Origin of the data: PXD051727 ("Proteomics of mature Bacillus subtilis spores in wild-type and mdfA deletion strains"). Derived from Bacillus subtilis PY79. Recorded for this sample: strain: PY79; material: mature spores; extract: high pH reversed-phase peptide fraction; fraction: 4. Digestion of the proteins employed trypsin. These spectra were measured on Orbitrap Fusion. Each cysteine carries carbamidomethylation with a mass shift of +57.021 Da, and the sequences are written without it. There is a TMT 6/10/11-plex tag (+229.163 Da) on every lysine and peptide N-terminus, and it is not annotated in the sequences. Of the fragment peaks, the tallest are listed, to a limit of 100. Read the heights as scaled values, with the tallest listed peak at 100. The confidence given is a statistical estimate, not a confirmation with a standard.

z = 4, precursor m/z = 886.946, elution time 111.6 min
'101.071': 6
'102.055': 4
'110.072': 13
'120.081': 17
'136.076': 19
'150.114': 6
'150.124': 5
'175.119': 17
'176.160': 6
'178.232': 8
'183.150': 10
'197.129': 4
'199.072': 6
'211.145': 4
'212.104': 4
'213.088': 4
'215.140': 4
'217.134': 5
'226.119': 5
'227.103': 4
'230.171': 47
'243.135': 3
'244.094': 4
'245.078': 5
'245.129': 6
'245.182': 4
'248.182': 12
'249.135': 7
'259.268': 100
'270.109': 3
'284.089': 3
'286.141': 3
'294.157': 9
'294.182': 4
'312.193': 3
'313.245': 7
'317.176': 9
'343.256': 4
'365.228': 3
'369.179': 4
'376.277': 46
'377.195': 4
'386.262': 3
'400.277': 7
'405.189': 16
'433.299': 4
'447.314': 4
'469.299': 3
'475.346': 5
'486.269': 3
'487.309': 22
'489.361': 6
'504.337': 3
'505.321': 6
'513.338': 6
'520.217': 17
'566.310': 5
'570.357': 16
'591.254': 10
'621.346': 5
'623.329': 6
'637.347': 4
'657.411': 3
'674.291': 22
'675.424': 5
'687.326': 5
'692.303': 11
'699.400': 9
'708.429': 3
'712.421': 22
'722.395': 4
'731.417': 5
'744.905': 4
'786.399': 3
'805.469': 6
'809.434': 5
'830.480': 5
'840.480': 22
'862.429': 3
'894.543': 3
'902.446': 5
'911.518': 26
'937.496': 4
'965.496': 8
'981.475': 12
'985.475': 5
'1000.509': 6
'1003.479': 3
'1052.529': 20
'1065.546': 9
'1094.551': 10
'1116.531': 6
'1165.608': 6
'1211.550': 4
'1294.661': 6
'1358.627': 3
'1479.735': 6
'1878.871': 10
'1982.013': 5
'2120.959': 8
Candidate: AVSPQQAIVIADQNNASIQYDQTAQAPFFR and an aluminium ion in place of three protons (+23.958 Da), position not fixed by the fragments
Assignment confidence: possible, 40%
Observed mass: 3543.755 Da
Peaks accounted for:
230.171  tag ion
911.518  b(7)
487.309  b(3)
840.480  b(6)
712.421  b(5)
136.076  Imm-Y
175.119  y(1)
120.081  Imm-F
1065.546  y(9)
400.277  b(2)
101.071  Imm-Q
566.310  y(4)
937.496  y(8)
637.347  y(5)
1211.550  y(21)++
469.299  b(3)-H2O